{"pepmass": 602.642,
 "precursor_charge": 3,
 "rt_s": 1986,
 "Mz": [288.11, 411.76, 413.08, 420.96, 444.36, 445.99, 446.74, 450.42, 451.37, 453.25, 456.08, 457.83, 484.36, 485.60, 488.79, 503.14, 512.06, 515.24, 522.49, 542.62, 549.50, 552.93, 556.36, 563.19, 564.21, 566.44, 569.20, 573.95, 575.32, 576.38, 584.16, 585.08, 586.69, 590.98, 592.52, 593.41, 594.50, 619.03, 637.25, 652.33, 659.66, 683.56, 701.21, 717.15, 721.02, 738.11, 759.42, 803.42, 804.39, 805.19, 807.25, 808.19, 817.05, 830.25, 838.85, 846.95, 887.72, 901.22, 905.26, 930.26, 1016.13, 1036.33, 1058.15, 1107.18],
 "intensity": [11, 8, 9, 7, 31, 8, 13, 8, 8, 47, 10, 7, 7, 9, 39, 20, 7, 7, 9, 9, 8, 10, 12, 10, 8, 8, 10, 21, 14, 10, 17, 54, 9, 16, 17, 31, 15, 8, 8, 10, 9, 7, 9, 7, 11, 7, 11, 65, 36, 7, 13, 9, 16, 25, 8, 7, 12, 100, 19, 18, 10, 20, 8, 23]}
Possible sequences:
- VPYEIVEAPNGDAYIR (confidence 99%)
Elemental formula: C82H124N20O26
Theoretical neutral mass: 1804.8996 Da
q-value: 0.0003
Species: Akkermansia muciniphila
Neutral mass: 1804.904 Da
Order not fixed by the main ion series: V1-E4, I5-V6, P9-G11, D12-Y14, I15-R16
Fragment ions: y2 +IR (288.11); y5 +DAY (637.25); y8 +PNG (905.26); y8^2+ (453.25); y9^2+ +A (488.79); y12^2+ +IVE (659.66); b6 (701.21); b7 +E (830.25); b8 +A (901.22); b11^2+ +PNG (585.08); y5-H2O (619.03); b5-H2O (584.16); b15-H2O^2+ (807.25)

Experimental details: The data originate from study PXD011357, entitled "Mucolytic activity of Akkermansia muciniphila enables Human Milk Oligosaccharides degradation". The sample was taken from Akkermansia muciniphila ATCC BAA-835. Sample conditions: strain: Muc T (ATCC BAA-835); material: cells; genotype: wild type; medium: basal medium with 0.5% purified mucin; time: 15 h. Protease for the digest: trypsin. Instrument: LTQ Orbitrap, CID. Fragment tolerance: 0.5 m/z.